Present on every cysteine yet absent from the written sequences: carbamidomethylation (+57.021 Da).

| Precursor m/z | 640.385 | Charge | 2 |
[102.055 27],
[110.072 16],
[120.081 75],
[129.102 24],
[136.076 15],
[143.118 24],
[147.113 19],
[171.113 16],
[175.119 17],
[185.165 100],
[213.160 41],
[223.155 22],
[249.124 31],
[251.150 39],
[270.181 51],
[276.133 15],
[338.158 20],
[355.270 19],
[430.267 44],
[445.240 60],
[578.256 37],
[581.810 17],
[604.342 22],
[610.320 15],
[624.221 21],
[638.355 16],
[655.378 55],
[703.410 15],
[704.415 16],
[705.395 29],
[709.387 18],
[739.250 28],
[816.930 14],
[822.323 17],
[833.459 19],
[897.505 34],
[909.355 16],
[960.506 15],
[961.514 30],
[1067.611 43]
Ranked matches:
* VIGILEPLPSNK 99%
Modified residues: none
Explained intensity: 41%
Species: Psylliodes chrysocephalus
Neutral mass: 1278.755 Da
Order not shown by the fragments: V1-I2, L5-E6, P7-L8, P9-N11
Peaks accounted for:
| m/z | ion |
|---|---|
| 102.055 | immonium E |
| 129.102 | y(1)-18 |
| 147.113 | y(1) |
| 185.165 | a(2) |
| 213.160 | b(2) |
| 270.181 | b(3) |
| 445.240 | y(4) |
| 638.355 | y(6)-17 |
| 655.378 | y(6) |
| 897.505 | y(8) |
| 1067.611 | y(10) |

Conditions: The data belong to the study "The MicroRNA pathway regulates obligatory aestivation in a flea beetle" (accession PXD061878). Sample organism: Psylliodes chrysocephalus. Experimental condition: material: whole body, adult females (pool of 4). Proteins were cut into peptides with trypsin. Instrument and fragmentation method: Q Exactive, HCD.